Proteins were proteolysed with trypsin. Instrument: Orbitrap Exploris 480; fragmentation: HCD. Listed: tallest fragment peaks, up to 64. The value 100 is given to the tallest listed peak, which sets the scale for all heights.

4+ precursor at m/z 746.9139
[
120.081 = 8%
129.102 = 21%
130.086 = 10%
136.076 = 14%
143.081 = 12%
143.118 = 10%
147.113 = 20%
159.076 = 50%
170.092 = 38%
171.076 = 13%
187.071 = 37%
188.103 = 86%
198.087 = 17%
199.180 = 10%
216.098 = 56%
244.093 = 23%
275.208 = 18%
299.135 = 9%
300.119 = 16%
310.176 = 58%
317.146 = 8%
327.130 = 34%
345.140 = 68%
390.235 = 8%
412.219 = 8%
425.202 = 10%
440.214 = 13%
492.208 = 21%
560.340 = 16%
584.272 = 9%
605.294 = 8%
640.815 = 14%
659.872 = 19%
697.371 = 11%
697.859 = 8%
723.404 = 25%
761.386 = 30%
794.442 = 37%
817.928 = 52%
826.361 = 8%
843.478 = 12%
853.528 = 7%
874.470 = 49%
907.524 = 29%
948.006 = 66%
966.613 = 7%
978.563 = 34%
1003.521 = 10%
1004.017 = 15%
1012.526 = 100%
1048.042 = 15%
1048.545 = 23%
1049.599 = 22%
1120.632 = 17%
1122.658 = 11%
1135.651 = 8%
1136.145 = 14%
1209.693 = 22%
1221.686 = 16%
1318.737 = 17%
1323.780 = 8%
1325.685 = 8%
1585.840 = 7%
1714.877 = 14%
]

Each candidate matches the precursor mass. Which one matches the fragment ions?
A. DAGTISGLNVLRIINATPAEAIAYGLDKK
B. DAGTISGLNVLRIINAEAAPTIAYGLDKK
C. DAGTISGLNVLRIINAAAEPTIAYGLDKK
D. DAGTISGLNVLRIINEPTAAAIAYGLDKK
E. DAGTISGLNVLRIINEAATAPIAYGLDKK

D, DAGTISGLNVLRIINEPTAAAIAYGLDKK. Matches (b and y ions) = 12 for A, 11 for B, 11 for C, 17 for D and 13 for E.

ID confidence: 99%
Peak assignments: y1+ (147.113) | y2+ (275.208) | y3+ (390.235) | y5+ (560.340) | y6+ (723.404) | y7+ (794.442) | y8+ (907.524) | y9+ (978.563) | y10+ (1049.599) | y11+ (1120.632) | y12+ (1221.686) | y13+ (1318.737) | y13++ (659.872) | y21++ (1135.651) | b2+ (187.071) | b3+ (244.093) | b4+ (345.140) | y1-H2O+ (129.102) | y1-NH3+ (130.086) | b4-H2O+ (327.130) | b5-H2O+ (440.214) | b7-H2O+ (584.272) | a2+ (159.076) | a3+ (216.098) | a4+ (317.146) | int(AA) (143.081) | int(PTAAA) (412.219) | imm Y (136.076) | y21++ isotope (1136.145)